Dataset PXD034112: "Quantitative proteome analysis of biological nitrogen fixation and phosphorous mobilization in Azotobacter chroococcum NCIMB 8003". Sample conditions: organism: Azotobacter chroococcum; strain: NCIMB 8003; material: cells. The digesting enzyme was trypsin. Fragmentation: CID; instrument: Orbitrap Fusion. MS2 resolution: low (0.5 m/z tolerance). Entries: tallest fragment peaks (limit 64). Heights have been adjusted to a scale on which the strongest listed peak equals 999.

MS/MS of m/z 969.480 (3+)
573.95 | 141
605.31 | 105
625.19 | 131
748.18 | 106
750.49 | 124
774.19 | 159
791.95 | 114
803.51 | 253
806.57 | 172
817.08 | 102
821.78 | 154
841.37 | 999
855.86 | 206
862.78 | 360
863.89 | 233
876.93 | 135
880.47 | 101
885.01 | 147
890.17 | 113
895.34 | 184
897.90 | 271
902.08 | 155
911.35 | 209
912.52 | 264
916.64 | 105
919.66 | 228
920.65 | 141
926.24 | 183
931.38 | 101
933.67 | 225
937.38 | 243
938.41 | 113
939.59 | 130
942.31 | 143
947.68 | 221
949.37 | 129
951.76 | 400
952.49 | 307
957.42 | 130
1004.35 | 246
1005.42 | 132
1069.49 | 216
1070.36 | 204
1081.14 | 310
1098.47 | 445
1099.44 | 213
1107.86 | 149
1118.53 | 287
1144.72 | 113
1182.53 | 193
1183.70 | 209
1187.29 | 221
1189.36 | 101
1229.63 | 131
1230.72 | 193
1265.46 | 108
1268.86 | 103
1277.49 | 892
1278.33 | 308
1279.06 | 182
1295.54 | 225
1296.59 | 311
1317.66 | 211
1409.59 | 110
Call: SEHPIEGEEQQPHLLLVDDDTTFTR (probable)
Modified residues: none
Formula: C125H192N34O46
Calculated monoisotopic mass: 2905.3730 Da
Matched intensity: 21%
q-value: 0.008
Observed mass: 2905.418 Da
Fragment ions:
y5: 625.19
y9: 1069.49
y10: 1182.53
y11: 1295.54
y19^2: 1107.86
y22^2: 1277.49
b14^2: 806.57
b15^2: 862.78
b16^2: 919.66
b10-H2O: 1118.53